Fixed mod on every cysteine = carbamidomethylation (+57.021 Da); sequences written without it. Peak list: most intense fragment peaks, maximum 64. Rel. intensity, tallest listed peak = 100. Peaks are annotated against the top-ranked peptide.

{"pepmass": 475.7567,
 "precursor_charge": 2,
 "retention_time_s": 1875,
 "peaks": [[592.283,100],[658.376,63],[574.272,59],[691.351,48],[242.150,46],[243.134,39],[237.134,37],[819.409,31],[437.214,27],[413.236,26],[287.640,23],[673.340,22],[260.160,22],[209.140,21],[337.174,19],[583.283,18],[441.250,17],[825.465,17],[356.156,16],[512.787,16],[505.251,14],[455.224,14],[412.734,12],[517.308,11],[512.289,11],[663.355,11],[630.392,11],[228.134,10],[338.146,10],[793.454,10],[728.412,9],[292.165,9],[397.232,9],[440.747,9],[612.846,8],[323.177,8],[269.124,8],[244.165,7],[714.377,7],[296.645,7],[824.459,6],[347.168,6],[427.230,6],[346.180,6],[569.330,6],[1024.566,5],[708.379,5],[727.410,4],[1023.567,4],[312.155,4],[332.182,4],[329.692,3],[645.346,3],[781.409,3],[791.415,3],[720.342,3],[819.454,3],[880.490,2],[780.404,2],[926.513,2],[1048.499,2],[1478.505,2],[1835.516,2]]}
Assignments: {"y2": 260.160, "y8": 714.377, "b2": 237.134, "b6": 505.251, "b7": 592.283, "b7²⁺": 296.645, "b8": 691.351, "b8²⁺": 346.180, "b9": 819.409, "y2-H2O": 242.150, "y2-NH3": 243.134, "b7-H2O": 574.272, "b7-H2O²⁺": 287.640, "b8-H2O": 673.340, "b8-H2O²⁺": 337.174, "a2": 209.140, "a8": 663.355, "a9": 791.415, "internal VQ": 228.134, "internal PGGG": 269.124, "internal PGGGS": 356.156, "internal PGGGSV": 455.224}
Best match: HVPGGGSVQI
Est. probability: 0.99
PTMs: none; Chemical formula: C41H67N13O13; Precursor error: +0.8 ppm; Share of listed intensity explained: 59%; Cleavages seen: 5 of 9; Organism: Homo sapiens; Specificity: one end was not made by the enzyme; Order not shown by the fragments: H1-V2, P3-G6

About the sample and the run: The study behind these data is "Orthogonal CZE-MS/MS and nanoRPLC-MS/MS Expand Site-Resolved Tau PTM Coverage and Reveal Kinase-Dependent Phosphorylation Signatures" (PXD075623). Sample species: Homo sapiens. Sample conditions: material: recombinant tau protein; treatment: GSK3β in vitro phosphorylation; tau isoform: 2N4R. Cleavage enzyme: trypsin. Fragment spectra were generated by HCD and measured on Orbitrap Exploris 480.